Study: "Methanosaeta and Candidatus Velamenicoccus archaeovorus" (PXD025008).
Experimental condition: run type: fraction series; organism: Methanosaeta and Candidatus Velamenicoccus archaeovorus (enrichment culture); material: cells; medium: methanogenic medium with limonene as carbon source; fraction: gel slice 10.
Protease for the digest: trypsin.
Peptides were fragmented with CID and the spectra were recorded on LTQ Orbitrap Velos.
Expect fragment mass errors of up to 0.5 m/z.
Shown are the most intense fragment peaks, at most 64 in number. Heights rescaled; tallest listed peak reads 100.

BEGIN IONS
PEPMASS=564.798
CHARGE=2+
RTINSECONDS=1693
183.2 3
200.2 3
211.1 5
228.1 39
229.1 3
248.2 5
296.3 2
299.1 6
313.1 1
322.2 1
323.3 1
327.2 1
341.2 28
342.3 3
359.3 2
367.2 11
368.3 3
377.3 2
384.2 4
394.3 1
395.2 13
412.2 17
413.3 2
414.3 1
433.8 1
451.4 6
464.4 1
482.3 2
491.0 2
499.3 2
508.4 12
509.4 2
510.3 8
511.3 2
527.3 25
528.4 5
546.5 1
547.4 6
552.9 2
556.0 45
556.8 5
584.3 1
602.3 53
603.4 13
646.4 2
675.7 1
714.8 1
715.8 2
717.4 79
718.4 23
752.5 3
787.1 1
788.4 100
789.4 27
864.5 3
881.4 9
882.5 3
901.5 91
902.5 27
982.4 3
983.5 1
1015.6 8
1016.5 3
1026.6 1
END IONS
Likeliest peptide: INLADPQETK
Reliability: 0.99
Theoretical neutral mass: 1127.5823 Da | Matched intensity: 90% | Cleavages seen: 8 of 9 | Precursor neutral mass: 1127.581 Da | Stretches of unproven order: P6-Q7
Peak assignments: {"200.2": "a2", "211.1": "b2-NH3", "228.1": "b2", "248.2": "y2", "341.2": "b3", "377.3": "y3", "384.2": "a4", "395.2": "b4-NH3", "412.2": "b4", "413.3": "b4 13C", "451.4": "y8++", "508.4": "y9++", "510.3": "b5-NH3", "511.3": "b5-NH3 13C", "527.3": "b5", "528.4": "b5 13C", "556.0": "parent-H2O++", "602.3": "y5", "603.4": "y5 13C", "717.4": "y6", "718.4": "y6 13C", "752.5": "b7", "788.4": "y7", "789.4": "y7 13C", "864.5": "b8-NH3", "881.4": "b8", "882.5": "b8 13C", "901.5": "y8", "902.5": "y8 13C", "982.4": "b9", "983.5": "b9 13C", "1015.6": "y9", "1016.5": "y9 13C"}